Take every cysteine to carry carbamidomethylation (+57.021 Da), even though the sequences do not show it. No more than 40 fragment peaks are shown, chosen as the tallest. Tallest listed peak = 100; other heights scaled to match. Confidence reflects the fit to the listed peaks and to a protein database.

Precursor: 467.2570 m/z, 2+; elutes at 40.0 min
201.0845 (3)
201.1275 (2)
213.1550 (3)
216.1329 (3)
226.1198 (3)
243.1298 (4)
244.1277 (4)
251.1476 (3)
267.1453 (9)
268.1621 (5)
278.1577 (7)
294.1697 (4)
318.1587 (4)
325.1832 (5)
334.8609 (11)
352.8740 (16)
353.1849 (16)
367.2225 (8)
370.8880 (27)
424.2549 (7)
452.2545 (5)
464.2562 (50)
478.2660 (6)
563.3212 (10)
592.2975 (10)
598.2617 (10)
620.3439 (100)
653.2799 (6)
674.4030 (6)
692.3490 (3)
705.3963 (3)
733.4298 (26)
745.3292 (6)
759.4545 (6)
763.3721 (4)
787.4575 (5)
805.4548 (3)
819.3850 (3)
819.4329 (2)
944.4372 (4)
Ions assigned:
278.1577  y2+ +MK
464.2562  y4+ +SV
563.3212  y5+ +V
620.3439  y6+ +G
733.4298  y7+ +I
367.2225  y7++
201.0845  b2+ +EA
353.1849  b4-H2O+
452.2545  b5-H2O+
226.1198  internal GVS-H2O
244.1277  internal GVS
Top candidate: EAIGVSVMK
Assignment confidence: 0.99
Modifications: none
Mass error: -0.7 ppm
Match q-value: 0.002
Precursor neutral mass: 932.499 Da
Order not fixed by the main ion series: E1-A2, S6-V7, M8-K9

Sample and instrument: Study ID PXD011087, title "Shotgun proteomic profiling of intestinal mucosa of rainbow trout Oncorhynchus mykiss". Species sampled: Oncorhynchus mykiss. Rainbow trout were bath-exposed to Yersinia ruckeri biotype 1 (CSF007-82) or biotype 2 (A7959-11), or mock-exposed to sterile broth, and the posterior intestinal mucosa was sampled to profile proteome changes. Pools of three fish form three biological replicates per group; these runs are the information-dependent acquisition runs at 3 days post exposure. The sample: material: posterior intestinal mucosa; treatment: Yersinia ruckeri biotype 2 (A7959-11) bath exposure; time: 3 days post exposure; extract: FASP tryptic digest. Digestion was done with trypsin. These spectra were measured on TripleTOF 5600.